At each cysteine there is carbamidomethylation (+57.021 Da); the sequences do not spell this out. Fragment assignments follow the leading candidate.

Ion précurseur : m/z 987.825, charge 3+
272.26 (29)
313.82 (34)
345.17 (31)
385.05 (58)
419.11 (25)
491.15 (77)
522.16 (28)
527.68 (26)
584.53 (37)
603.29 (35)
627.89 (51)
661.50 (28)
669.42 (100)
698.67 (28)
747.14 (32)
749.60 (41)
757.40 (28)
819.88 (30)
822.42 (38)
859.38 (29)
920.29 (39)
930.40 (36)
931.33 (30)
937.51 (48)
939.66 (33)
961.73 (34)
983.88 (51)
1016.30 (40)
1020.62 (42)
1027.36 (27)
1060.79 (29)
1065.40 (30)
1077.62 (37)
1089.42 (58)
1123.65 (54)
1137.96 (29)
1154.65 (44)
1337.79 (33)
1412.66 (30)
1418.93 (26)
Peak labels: {"y7": 937.51, "y8": 1123.65, "y9^2": 627.89, "y11": 1412.66, "y19^3": 747.14, "b6^2": 313.82, "b11^2": 584.53, "b13": 1337.79, "b13^2": 669.42, "b18^2": 920.29, "y18-H2O^2": 1060.79, "b10-H2O": 1020.62}
Candidate sequences:
1) ALVGREPTLTELGIVSAMWNEHCSYK	probable
PTMs: only the fixed ones | Elemental formula: C130H205N35O40S2 | Monoisotopic mass: 2960.4524 Da | Share of listed intensity explained: 34% | Cleavages seen: 8 of 25 | Protein: Phosphoribosylformylglycinamidine synthase subunit PurL (purL, A0AAX3WEU2) | Location: 28-53

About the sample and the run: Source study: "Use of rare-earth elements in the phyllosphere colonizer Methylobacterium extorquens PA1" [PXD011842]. The sample is from Methylorubrum extorquens PA1. Experimental condition: strain: PA1; material: bacterial cells. The digestion used trypsin. MS2 spectra: HCD, acquired on Orbitrap Fusion. Fragments were measured at unit resolution, so match them within 0.5 m/z.